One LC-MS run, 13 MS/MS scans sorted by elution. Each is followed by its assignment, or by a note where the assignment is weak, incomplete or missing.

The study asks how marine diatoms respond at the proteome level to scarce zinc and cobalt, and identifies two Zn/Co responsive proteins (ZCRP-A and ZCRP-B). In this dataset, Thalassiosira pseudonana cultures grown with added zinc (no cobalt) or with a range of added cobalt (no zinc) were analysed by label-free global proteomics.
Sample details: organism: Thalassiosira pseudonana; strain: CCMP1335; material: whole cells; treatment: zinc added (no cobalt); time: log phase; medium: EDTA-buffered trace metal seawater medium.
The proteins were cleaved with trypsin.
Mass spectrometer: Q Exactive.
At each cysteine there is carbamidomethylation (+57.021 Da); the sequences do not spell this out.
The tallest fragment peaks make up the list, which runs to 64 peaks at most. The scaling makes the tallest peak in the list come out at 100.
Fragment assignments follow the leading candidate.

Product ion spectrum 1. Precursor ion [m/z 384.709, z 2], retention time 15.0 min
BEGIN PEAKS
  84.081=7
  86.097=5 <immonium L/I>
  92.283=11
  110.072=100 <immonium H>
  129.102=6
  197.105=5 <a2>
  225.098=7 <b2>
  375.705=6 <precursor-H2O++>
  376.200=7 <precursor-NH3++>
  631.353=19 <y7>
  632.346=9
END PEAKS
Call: HSAGAGIR (60%)
Observed mass: 767.403 Da

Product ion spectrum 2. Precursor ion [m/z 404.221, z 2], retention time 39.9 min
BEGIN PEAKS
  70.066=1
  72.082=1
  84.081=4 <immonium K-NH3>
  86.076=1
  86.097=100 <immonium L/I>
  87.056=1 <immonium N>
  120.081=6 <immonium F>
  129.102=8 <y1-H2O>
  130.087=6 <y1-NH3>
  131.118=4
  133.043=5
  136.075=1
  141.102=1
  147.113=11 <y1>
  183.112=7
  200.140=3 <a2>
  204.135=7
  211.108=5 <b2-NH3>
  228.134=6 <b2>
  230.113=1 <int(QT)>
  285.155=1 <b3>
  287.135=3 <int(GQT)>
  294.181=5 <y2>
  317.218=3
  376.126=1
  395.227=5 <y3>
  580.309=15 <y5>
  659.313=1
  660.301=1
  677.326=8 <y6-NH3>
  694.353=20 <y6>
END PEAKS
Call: LNGQTFK (95%)
Intensity explained: 85%
Observed mass: 806.427 Da

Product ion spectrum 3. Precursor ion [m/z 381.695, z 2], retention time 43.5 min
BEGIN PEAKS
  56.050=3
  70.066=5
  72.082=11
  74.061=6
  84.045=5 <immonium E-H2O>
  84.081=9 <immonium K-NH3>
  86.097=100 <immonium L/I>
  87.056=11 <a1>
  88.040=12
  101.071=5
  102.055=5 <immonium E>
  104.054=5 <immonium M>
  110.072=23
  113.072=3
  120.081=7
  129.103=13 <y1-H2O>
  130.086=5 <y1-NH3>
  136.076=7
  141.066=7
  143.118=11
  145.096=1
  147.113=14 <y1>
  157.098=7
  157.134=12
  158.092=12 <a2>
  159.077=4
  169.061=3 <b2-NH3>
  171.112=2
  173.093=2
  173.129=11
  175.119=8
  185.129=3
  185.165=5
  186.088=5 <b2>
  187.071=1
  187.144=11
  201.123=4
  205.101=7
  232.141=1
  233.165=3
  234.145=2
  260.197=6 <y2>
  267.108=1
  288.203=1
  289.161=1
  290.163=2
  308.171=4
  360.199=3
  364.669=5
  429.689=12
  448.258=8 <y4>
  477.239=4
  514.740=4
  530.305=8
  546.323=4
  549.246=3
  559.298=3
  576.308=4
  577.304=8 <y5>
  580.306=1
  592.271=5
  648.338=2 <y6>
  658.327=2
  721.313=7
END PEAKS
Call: NAEGMLK (80%)
Observed mass: 761.375 Da

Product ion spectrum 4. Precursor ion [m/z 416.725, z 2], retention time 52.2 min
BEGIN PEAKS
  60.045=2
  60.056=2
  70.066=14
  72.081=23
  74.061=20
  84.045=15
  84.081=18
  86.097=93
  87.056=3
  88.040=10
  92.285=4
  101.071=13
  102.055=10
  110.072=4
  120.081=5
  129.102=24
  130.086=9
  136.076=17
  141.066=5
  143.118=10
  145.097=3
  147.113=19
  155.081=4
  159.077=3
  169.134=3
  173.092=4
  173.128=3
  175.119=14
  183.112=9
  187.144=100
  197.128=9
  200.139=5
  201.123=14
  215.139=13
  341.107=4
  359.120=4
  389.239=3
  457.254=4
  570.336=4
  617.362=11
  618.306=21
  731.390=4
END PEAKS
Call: none found
Observed mass: 831.435 Da

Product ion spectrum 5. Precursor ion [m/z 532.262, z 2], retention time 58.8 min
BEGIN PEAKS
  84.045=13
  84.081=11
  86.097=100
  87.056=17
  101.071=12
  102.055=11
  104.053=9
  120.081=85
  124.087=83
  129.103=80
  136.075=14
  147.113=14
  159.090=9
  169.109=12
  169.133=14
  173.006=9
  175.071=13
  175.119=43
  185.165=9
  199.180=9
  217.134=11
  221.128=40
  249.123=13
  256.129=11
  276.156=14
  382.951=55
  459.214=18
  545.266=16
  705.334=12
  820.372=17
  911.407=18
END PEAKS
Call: unknown
Observed mass: 1062.509 Da

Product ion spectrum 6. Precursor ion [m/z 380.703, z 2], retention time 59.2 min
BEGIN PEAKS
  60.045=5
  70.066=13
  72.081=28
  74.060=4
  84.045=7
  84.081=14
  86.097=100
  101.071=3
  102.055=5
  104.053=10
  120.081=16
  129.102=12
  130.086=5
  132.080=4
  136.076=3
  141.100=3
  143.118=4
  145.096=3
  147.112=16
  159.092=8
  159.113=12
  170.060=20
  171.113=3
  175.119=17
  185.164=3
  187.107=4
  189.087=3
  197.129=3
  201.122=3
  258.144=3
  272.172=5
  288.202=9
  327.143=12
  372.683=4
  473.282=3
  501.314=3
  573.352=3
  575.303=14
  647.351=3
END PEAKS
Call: not identified
Observed mass: 759.391 Da

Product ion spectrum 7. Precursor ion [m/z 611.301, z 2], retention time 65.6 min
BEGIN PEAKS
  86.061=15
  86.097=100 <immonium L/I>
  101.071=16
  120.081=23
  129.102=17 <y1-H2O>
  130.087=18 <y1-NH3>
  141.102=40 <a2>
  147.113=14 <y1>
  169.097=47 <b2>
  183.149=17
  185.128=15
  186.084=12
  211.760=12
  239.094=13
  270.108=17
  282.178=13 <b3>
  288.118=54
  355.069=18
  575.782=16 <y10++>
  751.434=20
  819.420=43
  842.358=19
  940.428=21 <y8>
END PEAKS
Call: APIVDSEYEAK (65%)
Observed mass: 1220.587 Da

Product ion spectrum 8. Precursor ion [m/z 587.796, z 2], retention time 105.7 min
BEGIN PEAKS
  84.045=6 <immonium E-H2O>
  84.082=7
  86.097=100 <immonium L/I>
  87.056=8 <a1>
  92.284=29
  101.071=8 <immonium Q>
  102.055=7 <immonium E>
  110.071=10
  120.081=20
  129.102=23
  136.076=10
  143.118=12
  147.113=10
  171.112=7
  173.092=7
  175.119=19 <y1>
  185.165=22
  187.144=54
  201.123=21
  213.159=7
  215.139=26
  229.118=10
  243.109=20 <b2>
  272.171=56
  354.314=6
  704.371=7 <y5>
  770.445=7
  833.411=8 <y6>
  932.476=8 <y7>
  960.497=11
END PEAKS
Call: NQVETLWER (80%)
Observed mass: 1173.577 Da

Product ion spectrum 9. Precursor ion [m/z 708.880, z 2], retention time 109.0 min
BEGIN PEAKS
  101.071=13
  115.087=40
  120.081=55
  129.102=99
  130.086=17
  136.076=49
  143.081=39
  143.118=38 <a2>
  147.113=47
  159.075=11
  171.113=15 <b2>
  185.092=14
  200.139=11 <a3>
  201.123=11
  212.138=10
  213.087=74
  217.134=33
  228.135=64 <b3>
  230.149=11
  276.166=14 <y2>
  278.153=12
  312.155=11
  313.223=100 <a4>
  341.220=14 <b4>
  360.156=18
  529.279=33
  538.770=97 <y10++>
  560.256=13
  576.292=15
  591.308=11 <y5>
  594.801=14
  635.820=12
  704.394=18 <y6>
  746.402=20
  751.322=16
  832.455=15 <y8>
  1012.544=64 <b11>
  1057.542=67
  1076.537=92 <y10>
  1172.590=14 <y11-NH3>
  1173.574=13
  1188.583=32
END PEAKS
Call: LGGIPM(ox)GAISVETR (95%)
Intensity explained: 42%
Observed mass: 1415.745 Da

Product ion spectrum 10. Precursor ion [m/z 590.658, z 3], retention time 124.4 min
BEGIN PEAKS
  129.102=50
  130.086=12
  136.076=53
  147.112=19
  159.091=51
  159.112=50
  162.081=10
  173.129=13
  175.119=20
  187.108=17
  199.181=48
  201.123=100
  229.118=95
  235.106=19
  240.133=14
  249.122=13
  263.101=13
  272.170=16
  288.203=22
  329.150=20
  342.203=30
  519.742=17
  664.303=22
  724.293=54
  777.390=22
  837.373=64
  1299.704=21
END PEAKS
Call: no peptide assigned
Observed mass: 1768.952 Da

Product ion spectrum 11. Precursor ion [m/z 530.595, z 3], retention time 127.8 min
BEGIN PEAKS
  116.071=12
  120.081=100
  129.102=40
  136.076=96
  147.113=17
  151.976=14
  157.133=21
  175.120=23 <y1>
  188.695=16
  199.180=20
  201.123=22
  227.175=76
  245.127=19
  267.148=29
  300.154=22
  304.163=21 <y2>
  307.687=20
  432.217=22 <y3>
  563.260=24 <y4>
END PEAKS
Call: KVDWLQEQMQER (90%)
Intensity explained: 15%
Observed mass: 1588.763 Da

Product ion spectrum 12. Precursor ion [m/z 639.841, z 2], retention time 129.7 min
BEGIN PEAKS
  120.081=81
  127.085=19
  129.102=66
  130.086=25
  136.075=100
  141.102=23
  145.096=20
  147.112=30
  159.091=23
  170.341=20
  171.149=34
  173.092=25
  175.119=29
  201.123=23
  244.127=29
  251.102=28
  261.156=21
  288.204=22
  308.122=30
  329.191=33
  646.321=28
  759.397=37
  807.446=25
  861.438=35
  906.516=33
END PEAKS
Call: no peptide assigned
Observed mass: 1277.667 Da

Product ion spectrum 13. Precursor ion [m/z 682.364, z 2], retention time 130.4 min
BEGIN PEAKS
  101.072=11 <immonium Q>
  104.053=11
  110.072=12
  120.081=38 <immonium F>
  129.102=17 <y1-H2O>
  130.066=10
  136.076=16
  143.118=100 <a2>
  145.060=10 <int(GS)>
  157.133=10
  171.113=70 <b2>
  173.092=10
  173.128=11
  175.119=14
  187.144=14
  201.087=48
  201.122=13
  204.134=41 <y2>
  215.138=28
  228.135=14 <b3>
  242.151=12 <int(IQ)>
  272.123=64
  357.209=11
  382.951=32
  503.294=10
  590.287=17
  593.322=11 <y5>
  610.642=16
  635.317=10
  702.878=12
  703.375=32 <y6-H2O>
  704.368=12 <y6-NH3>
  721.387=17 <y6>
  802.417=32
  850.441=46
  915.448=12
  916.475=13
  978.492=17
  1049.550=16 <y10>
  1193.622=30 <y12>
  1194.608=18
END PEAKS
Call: AVGSGTGIQEFLGK (90%)
Intensity explained: 46%
Observed mass: 1362.713 Da